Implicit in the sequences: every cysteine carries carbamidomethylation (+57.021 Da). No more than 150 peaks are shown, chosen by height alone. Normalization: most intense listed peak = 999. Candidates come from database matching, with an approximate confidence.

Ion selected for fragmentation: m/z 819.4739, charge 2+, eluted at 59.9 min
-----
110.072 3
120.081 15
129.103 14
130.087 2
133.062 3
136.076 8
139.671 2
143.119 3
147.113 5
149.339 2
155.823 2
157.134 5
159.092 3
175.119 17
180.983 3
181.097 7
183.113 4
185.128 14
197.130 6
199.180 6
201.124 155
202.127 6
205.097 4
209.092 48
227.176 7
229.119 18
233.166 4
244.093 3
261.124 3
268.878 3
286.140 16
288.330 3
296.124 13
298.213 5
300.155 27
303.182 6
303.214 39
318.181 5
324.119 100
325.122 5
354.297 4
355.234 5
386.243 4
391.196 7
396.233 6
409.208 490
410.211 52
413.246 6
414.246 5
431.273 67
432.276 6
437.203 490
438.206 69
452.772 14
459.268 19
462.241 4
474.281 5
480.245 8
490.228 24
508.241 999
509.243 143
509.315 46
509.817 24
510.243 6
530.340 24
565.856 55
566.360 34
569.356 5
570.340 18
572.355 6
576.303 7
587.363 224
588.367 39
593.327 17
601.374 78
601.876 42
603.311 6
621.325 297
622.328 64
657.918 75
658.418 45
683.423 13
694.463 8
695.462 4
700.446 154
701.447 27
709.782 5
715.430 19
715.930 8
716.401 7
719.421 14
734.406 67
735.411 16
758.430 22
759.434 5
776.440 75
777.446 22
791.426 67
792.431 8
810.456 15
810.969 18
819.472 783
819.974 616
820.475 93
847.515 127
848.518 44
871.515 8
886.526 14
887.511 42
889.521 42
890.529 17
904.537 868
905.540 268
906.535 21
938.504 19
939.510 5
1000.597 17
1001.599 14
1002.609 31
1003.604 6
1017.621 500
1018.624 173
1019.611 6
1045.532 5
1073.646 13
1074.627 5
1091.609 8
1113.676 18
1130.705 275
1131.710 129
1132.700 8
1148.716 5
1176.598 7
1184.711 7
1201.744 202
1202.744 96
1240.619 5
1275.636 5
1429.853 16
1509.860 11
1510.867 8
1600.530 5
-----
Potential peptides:
#1 (-17.03)-QPDIALLGFLGVQRK (0.99)
Mods: cyclisation to pyroglutamate on the N-terminus
Elemental formula: C76H124N20O20
Calculated mass: 1636.9301 Da
Mass error: +1.9 ppm
Share of listed intensity explained: 94%
Bonds covered: 13 of 14
Neutral mass: 1636.933 Da
What each peak is: 120.081: F immonium, 129.103: y1-18, 130.087: y1-17, 147.113: y1, 157.134: internal IA-28, 181.097: a2, 185.128: internal IA, 199.180: internal LL-28, 201.124: internal DI-28, 202.127: internal DI-28 iso1, 205.097: internal GF, 209.092: b2, 227.176: internal LL, 229.119: internal DI, 296.124: a3, 298.213: internal IAL, 300.155: internal DIA, 303.214: y2, 318.181: internal LGF, 324.119: b3, 325.122: b3 iso1, 355.234: internal ALLG, 409.208: a4, 410.211: a4 iso1, 431.273: y3, 432.276: y3 iso1, 437.203: b4, 438.206: b4 iso1, 452.772: y8(2+), 480.245: a5, 490.228: b5-18, 508.241: b5, 509.243: b5 iso1, 509.315: y9(2+), 509.817: y9(2+) iso1, 510.243: b5 iso2, 530.340: y4, 565.856: y10(2+), 566.360: y10(2+) iso1, 570.340: y5-17, 587.363: y5, 588.367: y5 iso1, 593.327: a6, 601.374: y11(2+), 601.876: y11(2+) iso1, 603.311: b6-18, 621.325: b6, 622.328: b6 iso1, 657.918: y12(2+), 658.418: y12(2+) iso1, 683.423: y6-17, 700.446: y6, 701.447: y6 iso1, 715.430: y13(2+), 715.930: y13(2+) iso1, 716.401: b7-18, 734.406: b7, 735.411: b7 iso1, 791.426: b8, 792.431: b8 iso1, 819.472: prec(2+), 819.974: prec(2+) iso1, 820.475: prec(2+) iso2, 847.515: y7, 848.518: y7 iso1, 887.511: y8-17, 904.537: y8, 905.540: y8 iso1, 906.535: y8 iso2, 938.504: b9, 939.510: b9 iso1, 1000.597: y9-17, 1001.599: y9-17 iso1, 1017.621: y9, 1018.624: y9 iso1, 1113.676: y10-17, 1130.705: y10, 1131.710: y10 iso1, 1184.711: y11-17, 1201.744: y11, 1202.744: y11 iso1, 1429.853: y13

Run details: This sample is of Homo sapiens origin. Proteins were proteolysed with trypsin. Fragmentation: HCD.